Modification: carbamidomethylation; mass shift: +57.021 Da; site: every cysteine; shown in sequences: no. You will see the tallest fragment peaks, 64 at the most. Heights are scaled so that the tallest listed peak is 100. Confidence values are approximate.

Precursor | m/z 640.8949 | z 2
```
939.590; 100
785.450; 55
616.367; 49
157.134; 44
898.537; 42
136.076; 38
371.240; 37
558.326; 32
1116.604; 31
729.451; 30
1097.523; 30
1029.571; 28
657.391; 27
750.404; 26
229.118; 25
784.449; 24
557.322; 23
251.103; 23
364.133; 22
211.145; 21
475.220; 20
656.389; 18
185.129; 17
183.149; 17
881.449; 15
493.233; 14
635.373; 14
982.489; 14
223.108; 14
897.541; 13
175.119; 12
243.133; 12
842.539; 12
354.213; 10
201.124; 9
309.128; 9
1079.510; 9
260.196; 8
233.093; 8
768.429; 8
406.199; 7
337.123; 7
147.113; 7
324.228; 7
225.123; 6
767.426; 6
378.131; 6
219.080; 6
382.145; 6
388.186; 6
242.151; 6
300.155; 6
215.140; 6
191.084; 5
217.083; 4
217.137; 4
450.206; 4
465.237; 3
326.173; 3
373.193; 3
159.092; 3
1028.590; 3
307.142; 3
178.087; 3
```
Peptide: IDIPILPTVTAK
How sure: 0.99
Modifications: none | Monoisotopic mass: 1279.7751 Da | Share of listed intensity explained: 22% | Bonds covered: 6 of 11 | Order not fixed by the main ion series: I1-D2, P7-A11
Peak annotations: y9 at 939.590, y6 at 616.367, y7 at 729.451, b2 at 229.118, y8 at 842.539, a2 at 201.124, y1 at 147.113, int. IPI at 324.228, int. DIP at 326.173

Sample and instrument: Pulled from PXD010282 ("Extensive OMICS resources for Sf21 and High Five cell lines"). Species listed for the study: Spodoptera frugiperda and Trichoplusia ni. The sample: strain: High Five; material: cells; extract: tryptic peptides, high pH reversed-phase prefractionated; method: MaxQuant Andromeda peak list, HCD FTMS. Enzyme: trypsin. Where isotope peaks gave a fragment's charge, it was converted to its singly charged m/z.